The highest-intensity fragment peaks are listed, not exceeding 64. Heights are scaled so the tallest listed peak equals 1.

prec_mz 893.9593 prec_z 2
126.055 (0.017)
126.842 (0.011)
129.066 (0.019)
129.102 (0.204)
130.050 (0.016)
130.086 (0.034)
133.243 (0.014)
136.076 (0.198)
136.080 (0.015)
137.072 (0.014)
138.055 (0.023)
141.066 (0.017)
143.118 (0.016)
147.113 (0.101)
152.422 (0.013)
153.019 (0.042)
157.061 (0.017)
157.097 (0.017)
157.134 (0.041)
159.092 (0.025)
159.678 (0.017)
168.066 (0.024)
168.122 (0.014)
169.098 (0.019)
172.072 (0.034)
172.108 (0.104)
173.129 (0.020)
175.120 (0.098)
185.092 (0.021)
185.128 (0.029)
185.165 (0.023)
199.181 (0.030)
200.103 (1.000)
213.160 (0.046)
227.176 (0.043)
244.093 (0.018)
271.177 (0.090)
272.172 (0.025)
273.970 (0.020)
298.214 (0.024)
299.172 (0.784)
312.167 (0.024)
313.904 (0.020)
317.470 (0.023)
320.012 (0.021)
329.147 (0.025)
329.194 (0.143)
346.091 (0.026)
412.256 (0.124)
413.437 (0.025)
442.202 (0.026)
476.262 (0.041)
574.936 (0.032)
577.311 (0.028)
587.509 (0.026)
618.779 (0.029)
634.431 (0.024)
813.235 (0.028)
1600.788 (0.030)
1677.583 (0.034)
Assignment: (+43.01)-GVVIAQEENNLTFGPR (very likely, 90%)
Modifications: carbamylation on the N-terminus | Formula: C77H123N23O26 | Theoretical neutral mass: 1785.9010 Da | Error: +1.7 ppm | Intensity explained: 65% | Cleavages seen: 8 of 15 | From protein: Large ribosomal subunit protein uL6 (rplF, A0A191W6I6) | Position in protein: 40-55 | Organism: Vibrio anguillarum | Residues the ladder does not order: G1-V2, A5-L11
Ions assigned: {"b2": 200.103, "b3": 299.172, "y3": 329.194, "b4": 412.256, "a2": 172.108, "y1": 175.120, "a3": 271.177, "internal VI": 213.160, "y4": 476.262, "internal IA-CO": 157.134, "internal IA": 185.128, "y5": 577.311, "internal AQE": 329.147, "y2": 272.172, "y3-NH3": 312.167, "internal VI-CO": 185.165, "internal EN": 244.093}

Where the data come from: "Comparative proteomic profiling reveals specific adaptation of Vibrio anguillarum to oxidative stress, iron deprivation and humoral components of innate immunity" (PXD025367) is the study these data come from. The origin of the sample is Vibrio anguillarum. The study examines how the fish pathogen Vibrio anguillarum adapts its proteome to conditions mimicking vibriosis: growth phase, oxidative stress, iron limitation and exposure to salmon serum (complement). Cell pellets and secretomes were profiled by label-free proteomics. For digestion, trypsin was used. Note that the data were acquired on Q Exactive with HCD fragmentation.